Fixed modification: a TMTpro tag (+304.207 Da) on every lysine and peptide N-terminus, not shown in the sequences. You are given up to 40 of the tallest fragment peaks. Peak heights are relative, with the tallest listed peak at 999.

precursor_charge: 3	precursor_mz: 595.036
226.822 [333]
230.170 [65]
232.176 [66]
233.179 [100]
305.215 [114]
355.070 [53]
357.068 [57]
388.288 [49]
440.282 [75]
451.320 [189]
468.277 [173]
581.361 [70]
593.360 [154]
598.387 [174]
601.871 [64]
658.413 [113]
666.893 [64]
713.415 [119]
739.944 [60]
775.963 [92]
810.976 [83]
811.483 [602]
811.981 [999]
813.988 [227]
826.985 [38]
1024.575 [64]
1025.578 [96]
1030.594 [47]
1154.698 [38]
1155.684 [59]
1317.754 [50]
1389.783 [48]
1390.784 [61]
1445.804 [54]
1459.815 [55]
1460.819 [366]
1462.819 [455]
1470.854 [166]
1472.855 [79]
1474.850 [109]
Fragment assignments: {"451.32": "y(1) +K", "598.39": "y(2) +F", "713.42": "y(3) +D", "601.87": "y(5)²⁺ +GK", "658.41": "y(6)²⁺ +L", "468.28": "b(1) +Y", "581.36": "b(2) +L", "593.36": "b(5)²⁺ +GKD", "666.89": "b(6)²⁺ +F", "440.28": "a(1)", "305.22": "intact tag"}
Top hit: YLGKDFK
Probability correct: 0.99
Alternatives: nothing close
Formula: C66[13C]21H138N12[15N]6O20; Cleavages seen: 5 of 6; Species: Bdellovibrio bacteriovorus

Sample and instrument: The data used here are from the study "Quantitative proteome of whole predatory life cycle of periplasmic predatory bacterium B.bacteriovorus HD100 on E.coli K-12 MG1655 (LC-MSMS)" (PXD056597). Sample source (organism): Bdellovibrio bacteriovorus HD100. Proteolysis was carried out with trypsin. Spectra from Orbitrap Fusion Lumos.